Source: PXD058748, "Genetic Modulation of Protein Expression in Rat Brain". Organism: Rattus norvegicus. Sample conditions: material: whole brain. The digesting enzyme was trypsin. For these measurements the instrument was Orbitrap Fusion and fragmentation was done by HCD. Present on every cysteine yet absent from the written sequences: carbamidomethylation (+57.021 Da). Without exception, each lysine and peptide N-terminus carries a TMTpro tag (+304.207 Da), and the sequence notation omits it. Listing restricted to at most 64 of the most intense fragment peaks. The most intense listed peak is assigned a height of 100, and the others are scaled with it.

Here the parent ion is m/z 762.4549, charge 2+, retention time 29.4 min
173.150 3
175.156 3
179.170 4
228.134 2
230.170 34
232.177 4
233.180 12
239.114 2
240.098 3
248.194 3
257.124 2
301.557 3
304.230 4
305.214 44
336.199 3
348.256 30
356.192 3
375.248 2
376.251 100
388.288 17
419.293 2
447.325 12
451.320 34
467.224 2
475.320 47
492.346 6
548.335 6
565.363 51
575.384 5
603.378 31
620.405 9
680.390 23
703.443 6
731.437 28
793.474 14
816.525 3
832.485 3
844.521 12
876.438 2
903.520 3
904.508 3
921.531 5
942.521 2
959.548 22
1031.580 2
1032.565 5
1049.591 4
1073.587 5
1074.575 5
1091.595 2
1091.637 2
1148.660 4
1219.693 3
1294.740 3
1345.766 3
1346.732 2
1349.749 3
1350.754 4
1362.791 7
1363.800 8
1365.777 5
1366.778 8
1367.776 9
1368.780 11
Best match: AVQQLDNK
Confidence: secure
Mods: only the fixed ones
Formula: C54[13C]14H116N14[15N]4O20
Intensity explained: 72%
Bond coverage: 7 of 7
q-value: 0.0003
Protein: UPF0729 protein C18orf32 homolog (B1WC88)
Residues: 36-43
Organism: Rattus norvegicus
Precursor neutral mass: 1522.895 Da
Order not fixed by the main ion series: none
Fragment annotation: int VQ = 228.134, int QQ = 257.124, cleaved tag = 305.214, a(1) = 348.256, int VQQ = 356.192, b(1) = 376.251, a(2) = 447.325, y(1) = 451.320, b(2) = 475.320, y(2)-NH3 = 548.335, y(2) = 565.363, a(3) = 575.384, b(3) = 603.378, y(3) = 680.390, a(4) = 703.443, b(4) = 731.437, y(4) = 793.474, a(5) = 816.525, b(5) = 844.521, y(5)-H2O = 903.520, y(5)-NH3 = 904.508, y(5) = 921.531, b(6)-NH3 = 942.521, b(6) = 959.548, y(6)-H2O = 1031.580, y(6)-NH3 = 1032.565, y(6) = 1049.591, b(7) = 1073.587, y(7) = 1148.660